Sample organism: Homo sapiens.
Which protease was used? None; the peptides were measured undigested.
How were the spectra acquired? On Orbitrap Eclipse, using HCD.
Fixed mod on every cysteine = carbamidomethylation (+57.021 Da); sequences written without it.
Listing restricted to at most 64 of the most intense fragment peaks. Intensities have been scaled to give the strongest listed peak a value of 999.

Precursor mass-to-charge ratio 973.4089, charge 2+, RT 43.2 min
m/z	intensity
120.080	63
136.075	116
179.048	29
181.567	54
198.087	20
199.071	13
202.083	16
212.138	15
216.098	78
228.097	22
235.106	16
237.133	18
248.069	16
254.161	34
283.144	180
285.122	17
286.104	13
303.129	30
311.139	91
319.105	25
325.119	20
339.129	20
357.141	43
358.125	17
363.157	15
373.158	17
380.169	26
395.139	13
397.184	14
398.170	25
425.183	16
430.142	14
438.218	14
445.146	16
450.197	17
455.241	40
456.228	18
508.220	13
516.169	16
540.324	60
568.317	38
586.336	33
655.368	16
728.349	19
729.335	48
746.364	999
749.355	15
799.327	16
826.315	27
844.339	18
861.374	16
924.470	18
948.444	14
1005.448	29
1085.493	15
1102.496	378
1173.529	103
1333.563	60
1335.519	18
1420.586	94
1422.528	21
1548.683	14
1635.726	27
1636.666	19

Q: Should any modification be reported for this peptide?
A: No modification to report.

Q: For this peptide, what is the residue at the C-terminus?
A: C, cysteine.

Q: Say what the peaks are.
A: {"y1": 179.048, "y6": 746.364, "y7": 861.374, "y9": 1005.448, "y10": 1102.496, "y11": 1173.529, "y12": 1333.563, "y13": 1420.586, "y14": 1548.683, "b2": 311.139, "b3": 398.170, "b7": 844.339, "y6-18": 728.349, "y6-17": 729.335, "b4-18": 508.220, "b7-18": 826.315, "b15-18": 1636.666, "a2": 283.144, "internal SQ-18": 198.087, "internal SN": 202.083, "internal SQ": 216.098, "internal FS": 235.106, "internal SC": 248.069, "internal PR": 254.161, "internal SQS-18": 285.122, "internal SQS": 303.129, "internal SCA": 319.105, "internal PGSD": 357.141, "internal FSQS": 450.197, "internal PRSNL": 568.317, "imm(F)": 120.080, "imm(Y)": 136.075}

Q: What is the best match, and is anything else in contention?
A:
* YFSQSCAPGSDPRSNLC 0.99